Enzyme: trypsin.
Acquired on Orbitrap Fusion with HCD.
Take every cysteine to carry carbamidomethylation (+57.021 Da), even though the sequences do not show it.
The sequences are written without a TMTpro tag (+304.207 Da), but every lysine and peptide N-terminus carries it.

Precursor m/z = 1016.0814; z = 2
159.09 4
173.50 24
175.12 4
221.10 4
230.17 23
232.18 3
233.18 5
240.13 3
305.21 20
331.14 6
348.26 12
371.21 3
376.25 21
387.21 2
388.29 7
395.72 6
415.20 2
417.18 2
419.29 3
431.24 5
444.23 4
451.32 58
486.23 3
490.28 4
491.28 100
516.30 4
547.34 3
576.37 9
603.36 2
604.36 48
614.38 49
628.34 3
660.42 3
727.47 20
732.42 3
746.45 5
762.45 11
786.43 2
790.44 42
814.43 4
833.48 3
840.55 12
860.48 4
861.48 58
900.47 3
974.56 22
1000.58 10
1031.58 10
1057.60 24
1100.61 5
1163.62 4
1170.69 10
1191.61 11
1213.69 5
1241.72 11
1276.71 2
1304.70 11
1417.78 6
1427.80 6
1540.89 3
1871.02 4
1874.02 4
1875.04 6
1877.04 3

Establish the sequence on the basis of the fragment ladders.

The precursor ion (m/z 1016.0814, charge 2+) has a neutral mass of 2030.148 Da.

For the y series, read from the C-terminus and start from water plus a proton (19.018):
y1 451.32: +432.30 = K(+304.21)
y2 614.38: +163.06 = Y
y3 727.47: +113.09 = L/I
y4 840.55: +113.08 = L/I
y5 1000.58: +160.03 = C(+57.02)
y6 1057.60: +57.02 = G
y7 1170.69: +113.09 = L/I
y8 1241.72: +71.03 = A
y9 1427.80: +186.08 = W
y10 1540.89: +113.09 = L/I
From: last y ion; to: whole peptide (MH+); difference: 490.27 = a mass that would fit A + D, or E + G, after taking off the terminal +304.21

b series read N-terminus first; origin at a proton (1.007):
b1 376.25: +375.24 = A with the terminal +304.21
b2 491.28: +115.03 = D
b3 604.36: +113.08 = L/I
b4 790.44: +186.08 = W
b5 861.48: +71.04 = A
b6 974.56: +113.08 = L/I
b7 1031.58: +57.02 = G
b8 1191.61: +160.03 = C(+57.02)
b9 1304.70: +113.09 = L/I
b10 1417.78: +113.08 = L/I
Taking water and the last b ion from MH+ leaves 595.36 = a mass that would fit K(+304.21) + Y

Spectrum assigned to ADIWALGCLLYK (calc. 2030.152 Da). The masses do not tell L from I, so that choice is not read from the ladders.

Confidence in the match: 99%
Peaks accounted for: 159.09 imm W, 305.21 intact tag, 331.14 internal-LGC, 348.26 a1, 371.21 internal-IWA, 376.25 b1, 387.21 internal-CLL, 415.20 internal-DIW, 444.23 internal-LGCL, 451.32 y1, 486.23 internal-DIWA, 491.28 b2, 576.37 a3, 604.36 b3, 614.38 y2, 727.47 y3, 762.45 a4, 790.44 b4, 833.48 a5, 840.55 y4, 861.48 b5, 974.56 b6, 1000.58 y5, 1031.58 b7, 1057.60 y6, 1163.62 a8, 1170.69 y7, 1191.61 b8, 1241.72 y8, 1276.71 a9, 1304.70 b9, 1417.78 b10, 1427.80 y9, 1540.89 y10